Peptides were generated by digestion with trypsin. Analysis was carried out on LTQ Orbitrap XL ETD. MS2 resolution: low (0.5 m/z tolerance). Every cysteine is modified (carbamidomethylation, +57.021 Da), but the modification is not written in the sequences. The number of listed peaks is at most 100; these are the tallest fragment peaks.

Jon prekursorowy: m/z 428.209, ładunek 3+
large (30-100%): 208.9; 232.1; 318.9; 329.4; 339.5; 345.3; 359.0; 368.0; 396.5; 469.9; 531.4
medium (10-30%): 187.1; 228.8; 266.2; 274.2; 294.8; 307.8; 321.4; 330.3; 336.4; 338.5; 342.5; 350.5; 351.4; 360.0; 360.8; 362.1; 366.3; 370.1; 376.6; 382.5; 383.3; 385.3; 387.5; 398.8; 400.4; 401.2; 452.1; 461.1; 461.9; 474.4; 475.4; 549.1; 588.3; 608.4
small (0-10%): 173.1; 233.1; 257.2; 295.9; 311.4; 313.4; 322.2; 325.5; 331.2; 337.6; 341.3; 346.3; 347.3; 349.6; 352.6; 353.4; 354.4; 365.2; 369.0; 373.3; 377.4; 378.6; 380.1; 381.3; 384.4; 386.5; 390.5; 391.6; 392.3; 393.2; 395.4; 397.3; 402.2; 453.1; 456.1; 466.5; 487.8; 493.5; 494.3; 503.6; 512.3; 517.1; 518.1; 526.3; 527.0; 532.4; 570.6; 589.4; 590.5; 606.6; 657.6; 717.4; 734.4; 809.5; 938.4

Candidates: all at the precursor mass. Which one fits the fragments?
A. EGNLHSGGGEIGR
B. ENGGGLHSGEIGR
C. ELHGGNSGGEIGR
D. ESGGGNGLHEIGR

C

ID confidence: confident, 99%
Fragment assignments: y3++ at 173.1 | y2+ at 232.1 | y5++ at 266.2 | y6++ at 294.8 | y7-H2O++ at 329.4 | y3+ at 345.3 | b8++ at 376.6 | y8++ at 395.4 | b10++ at 469.9 | y4+ at 474.4 | b11++ at 526.3 | y5+ at 531.4 | y5+ iso1 at 532.4 | y6+ at 588.3 | y6+ iso1 at 589.4 | b6+ at 608.4 | b8-H2O+ at 734.4 | b9+ at 809.5 | b10+ at 938.4